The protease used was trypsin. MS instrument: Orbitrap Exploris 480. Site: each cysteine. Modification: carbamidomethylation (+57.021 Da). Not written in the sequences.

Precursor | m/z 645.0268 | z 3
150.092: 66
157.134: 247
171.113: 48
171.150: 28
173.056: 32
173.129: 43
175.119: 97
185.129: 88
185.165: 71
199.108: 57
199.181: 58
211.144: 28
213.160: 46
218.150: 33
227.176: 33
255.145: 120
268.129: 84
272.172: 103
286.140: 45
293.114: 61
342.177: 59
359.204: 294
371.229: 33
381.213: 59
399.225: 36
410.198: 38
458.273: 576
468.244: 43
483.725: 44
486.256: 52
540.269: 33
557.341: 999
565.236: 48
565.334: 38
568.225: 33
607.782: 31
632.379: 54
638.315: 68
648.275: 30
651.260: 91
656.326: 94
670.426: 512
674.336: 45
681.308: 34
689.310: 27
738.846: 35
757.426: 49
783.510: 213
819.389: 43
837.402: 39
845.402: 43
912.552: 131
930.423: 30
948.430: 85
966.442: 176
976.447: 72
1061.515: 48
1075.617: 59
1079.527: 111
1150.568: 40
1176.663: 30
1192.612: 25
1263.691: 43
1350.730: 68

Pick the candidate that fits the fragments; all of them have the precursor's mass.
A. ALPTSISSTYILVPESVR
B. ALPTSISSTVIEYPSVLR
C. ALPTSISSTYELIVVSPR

Pick C, ALPTSISSTYELIVVSPR. In terms of matched b and y ions, the counts are 7 for A, 6 for B and 14 for C.

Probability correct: 0.99
Peaks accounted for:
a2: 157.134
int PT-CO: 171.113
y1: 175.119
b2: 185.129
int IV-CO: 185.165
int PT: 199.108
int LI-CO: 199.181
int LP: 211.144
int IV: 213.160
int LI: 227.176
y2-NH3: 255.145
int PTS-H2O: 268.129
y2: 272.172
int PTS: 286.140
int YE: 293.114
y3-NH3: 342.177
y3: 359.204
int LPTS: 399.225
y4: 458.273
int PTSIS: 486.256
y5: 557.341
b6-H2O: 565.334
y6: 670.426
y7: 783.510
y8: 912.552
y9: 1075.617
b11: 1150.568
y10: 1176.663
y11: 1263.691
y12: 1350.730